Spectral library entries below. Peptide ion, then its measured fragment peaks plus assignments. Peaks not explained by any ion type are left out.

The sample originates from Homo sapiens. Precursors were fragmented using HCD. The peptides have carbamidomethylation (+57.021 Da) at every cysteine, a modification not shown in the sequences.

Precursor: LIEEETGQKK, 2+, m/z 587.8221
129.103,"0.129" y1-18
130.087,"0.053" y1-17
147.114,"0.111" y1
186.088,"0.016" int(GQ)
199.182,"1.000" a2
213.088,"0.015" int(ET-18)
215.140,"0.048" int(IE-28)
227.176,"0.249" b2
231.099,"0.020" int(ET)
241.083,"0.038" int(EE-18)
243.135,"0.050" int(IE)
257.162,"0.015" int(QK)
259.094,"0.053" int(EE)
275.210,"0.075" y2
287.137,"0.039" int(TGQ)
356.219,"0.056" b3
388.137,"0.013" int(EEE)
401.211,"0.015" y7-18^2
416.178,"0.020" int(ETGQ)
460.288,"0.103" y4
465.733,"0.239" y8-18^2
474.737,"0.115" y8^2
485.262,"0.015" b4
531.278,"0.188" y9^2
561.338,"0.159" y5
672.370,"0.019" y6-18
690.380,"0.162" y6
801.417,"0.055" y7-18
802.391,"0.047" y7-17
819.424,"0.356" y7
948.467,"0.962" y8
1061.554,"0.069" y9
How sure: confident, 99%

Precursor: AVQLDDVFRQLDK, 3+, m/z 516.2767
101.071,"0.147" Q immonium
120.080,"0.117" F immonium
129.102,"0.187" y1-18
130.086,"0.166" y1-17
143.117,"1.000" a2
147.112,"0.292" y1
171.112,"0.262" b2
187.107,"0.154" int(DV-28)
214.154,"0.100" int(QL-28)
215.102,"0.149" int(DV)
242.148,"0.046" int(QL)
262.139,"0.150" y2
299.168,"0.055" b3
453.261,"0.136" y7^2
510.775,"0.108" y8^2
568.287,"0.232" y9^2
624.829,"0.321" y10^2
659.376,"0.048" y5
679.852,"0.255" y11-18^2
680.347,"0.653" y11-17^2
688.860,"0.287" y11^2
806.450,"0.100" y6
905.509,"0.051" y7
1020.540,"0.051" y8
1135.563,"0.108" y9
How sure: confident, 99%